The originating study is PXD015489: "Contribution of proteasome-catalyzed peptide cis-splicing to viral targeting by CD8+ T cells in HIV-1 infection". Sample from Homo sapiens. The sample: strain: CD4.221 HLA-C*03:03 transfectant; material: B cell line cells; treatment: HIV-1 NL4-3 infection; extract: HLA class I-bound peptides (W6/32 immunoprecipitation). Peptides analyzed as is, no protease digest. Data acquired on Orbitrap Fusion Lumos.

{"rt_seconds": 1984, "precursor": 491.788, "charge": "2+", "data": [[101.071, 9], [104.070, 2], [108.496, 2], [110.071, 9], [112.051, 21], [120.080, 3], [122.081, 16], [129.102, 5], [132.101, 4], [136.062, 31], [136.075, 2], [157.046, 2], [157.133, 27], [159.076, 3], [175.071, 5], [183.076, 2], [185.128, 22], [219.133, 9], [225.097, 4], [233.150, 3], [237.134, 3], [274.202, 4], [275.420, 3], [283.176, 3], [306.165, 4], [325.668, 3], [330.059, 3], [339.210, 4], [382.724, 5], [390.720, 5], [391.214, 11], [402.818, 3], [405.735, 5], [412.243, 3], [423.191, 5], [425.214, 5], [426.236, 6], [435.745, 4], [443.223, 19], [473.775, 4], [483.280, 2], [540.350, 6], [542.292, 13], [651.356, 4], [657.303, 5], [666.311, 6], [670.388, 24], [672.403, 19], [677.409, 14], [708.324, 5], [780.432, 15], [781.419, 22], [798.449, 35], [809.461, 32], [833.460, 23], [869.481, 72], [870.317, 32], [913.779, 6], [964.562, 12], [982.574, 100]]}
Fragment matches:
y1 +L	132.101
y2 +S	219.133
y3 +S	306.165
y4 +H	443.223
y5 +V	542.292
y6 +K	670.388
y7 +Q	798.449
y8 +A	869.481
b2 +LA	185.128
b5 +QKV	540.350
b6 +H	677.409
b6^2	339.210
b7^2 +S	382.724
b8^2 +S	426.236
y4-18	425.214
y7-18	780.432
y7-17	781.419
y7-18^2	390.720
y7-17^2	391.214
b8-18	833.460
a2	157.133
parent-17^2	483.280
SS internal	175.071
HS internal	225.097
VH internal	237.134
imm. Q	101.071
imm. H	110.071
ID: LAQKVHSSL
Confidence in the match: 99%
Formula: C43H75N13O13
Monoisotopic mass: 981.5607 Da
Share of listed intensity explained: 52%
Cleavages seen: 8 of 8
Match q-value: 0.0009
Protein match: Oxysterol-binding protein-related protein 7 (OSBPL7, Q9BZF2)
Protein's organism: Homo sapiens
Measured neutral mass: 981.561 Da
Order not shown by the fragments: none